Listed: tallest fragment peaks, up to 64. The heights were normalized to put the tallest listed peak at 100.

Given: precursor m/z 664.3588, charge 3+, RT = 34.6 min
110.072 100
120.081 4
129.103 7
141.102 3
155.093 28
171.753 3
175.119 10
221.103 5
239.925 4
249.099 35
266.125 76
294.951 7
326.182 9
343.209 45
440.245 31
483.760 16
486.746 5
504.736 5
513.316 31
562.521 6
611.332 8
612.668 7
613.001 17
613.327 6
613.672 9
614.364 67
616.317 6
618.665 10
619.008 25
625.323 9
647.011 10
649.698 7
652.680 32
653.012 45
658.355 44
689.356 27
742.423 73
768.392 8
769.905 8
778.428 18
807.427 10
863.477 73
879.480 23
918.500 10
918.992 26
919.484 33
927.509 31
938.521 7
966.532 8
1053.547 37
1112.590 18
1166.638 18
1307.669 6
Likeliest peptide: (+43.01)-IHDLRFISSHQTGIPAR 0.99
PTMs: carbamylation on the N-terminus
Elemental formula: C87H139N29O25
Matched intensity: 58%
Backbone bonds with an ion: 10 of 16
From protein: Ciliary neurotrophic factor (CNTF, P26441)
Protein positions: 173-189
Neutral mass: 1990.055 Da
Order taken from the database: I1-F6, P15-A16
Fragment ions: {"110.072": "imm H", "120.081": "imm F", "129.103": "a1", "175.119": "y1", "266.125": "internal HQ", "326.182": "y3-NH3", "343.209": "y3", "440.245": "y8++", "483.760": "y9++", "513.316": "y5", "614.364": "y6", "616.317": "b10-H2O++", "625.323": "b10++", "658.355": "parent-H2O+++", "689.356": "b11++", "742.423": "y7", "768.392": "b13++", "807.427": "b6-H2O", "879.480": "y8", "938.521": "b7", "1053.547": "y10", "1112.590": "b9", "1166.638": "y11"}

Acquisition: The sample originates from Homo sapiens. Fragmented by HCD.